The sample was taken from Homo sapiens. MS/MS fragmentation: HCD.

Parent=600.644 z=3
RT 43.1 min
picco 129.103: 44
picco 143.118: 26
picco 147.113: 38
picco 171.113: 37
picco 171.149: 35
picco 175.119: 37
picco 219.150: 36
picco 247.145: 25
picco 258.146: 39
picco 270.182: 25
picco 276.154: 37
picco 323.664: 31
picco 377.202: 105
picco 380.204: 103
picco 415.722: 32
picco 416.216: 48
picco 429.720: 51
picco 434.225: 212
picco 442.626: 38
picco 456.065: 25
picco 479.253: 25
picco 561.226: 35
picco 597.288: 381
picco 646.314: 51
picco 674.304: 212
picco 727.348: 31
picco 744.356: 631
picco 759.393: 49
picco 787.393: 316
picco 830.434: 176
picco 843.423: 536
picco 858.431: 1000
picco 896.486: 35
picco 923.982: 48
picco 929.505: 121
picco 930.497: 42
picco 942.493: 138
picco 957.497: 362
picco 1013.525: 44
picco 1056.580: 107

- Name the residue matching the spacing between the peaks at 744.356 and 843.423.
  The gap comes to 99.067. The residue that fits is valine (V), residue mass 99.068.

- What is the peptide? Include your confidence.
  * SSDRDLLAVVFYGTEK	near certain

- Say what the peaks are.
  147.113 y1, 276.154 y2, 377.202 y3, 434.225 y4, 597.288 y5, 744.356 y6, 843.423 y7, 942.493 y8, 1013.525 y9, 561.226 b5, 674.304 b6, 787.393 b7, 858.431 b8, 429.720 b8++, 957.497 b9, 479.253 b9++, 129.103 y1-H2O, 258.146 y2-H2O, 416.216 y4-H2O, 646.314 a6, 830.434 a8, 929.505 a9, 143.118 int. AV-CO, 171.113 int. AV, 219.150 int. VF-CO, 247.145 int. VF, 270.182 int. AVV

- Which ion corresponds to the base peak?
  m/z 858.431 = b8; the first 8 residues (SSDRDLLA), charge 1+.

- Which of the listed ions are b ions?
  b5, b6, b7, b8 and b9.